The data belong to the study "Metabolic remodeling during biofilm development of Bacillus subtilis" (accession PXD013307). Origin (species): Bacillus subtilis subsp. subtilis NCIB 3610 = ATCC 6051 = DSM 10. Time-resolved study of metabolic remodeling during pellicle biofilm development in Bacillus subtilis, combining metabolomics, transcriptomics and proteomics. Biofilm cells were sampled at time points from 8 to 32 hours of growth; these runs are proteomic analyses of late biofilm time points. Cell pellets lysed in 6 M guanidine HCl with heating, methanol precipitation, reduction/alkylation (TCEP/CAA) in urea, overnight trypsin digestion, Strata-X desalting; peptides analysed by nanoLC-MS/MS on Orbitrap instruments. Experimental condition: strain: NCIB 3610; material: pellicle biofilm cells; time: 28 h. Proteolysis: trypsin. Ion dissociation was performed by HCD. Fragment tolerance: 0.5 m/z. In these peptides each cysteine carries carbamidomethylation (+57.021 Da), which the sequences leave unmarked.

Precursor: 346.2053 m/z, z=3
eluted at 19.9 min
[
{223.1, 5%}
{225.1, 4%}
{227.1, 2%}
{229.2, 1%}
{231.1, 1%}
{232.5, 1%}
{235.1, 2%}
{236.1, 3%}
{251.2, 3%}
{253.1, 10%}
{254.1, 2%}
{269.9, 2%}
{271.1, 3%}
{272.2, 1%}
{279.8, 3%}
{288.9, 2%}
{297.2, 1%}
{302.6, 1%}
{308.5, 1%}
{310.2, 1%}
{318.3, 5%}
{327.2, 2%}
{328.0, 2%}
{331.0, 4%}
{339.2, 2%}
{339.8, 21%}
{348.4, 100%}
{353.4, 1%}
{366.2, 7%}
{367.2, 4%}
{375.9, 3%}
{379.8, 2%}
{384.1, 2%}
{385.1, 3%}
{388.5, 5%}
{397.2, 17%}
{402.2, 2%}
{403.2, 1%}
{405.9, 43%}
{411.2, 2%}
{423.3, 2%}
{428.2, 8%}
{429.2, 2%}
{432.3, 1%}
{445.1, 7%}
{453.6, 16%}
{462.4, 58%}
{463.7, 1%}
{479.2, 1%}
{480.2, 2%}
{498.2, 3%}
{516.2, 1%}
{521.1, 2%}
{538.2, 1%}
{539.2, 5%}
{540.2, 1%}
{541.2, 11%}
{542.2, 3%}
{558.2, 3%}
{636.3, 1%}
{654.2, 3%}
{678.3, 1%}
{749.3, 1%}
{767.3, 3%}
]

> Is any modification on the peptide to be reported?
None.

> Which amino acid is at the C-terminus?
That is arginine (R).

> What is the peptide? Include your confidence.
{"LLDHINRR": "confident"}

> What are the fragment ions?
m/z 331.0: y2
m/z 348.4: y5 2+
m/z 397.2: y6-NH3 2+ or y6-H2O 2+
m/z 405.9: y6 2+
m/z 428.2: y3-NH3
m/z 429.2: y3-NH3 iso1
m/z 445.1: y3
m/z 453.6: y7-NH3 2+ or y7-H2O 2+
m/z 462.4: y7 2+
m/z 541.2: y4-NH3
m/z 542.2: y4-NH3 iso1
m/z 558.2: y4

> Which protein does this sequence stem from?
DEAD-box ATP-dependent RNA helicase CshA (cshA, P96614), residues 132 to 139.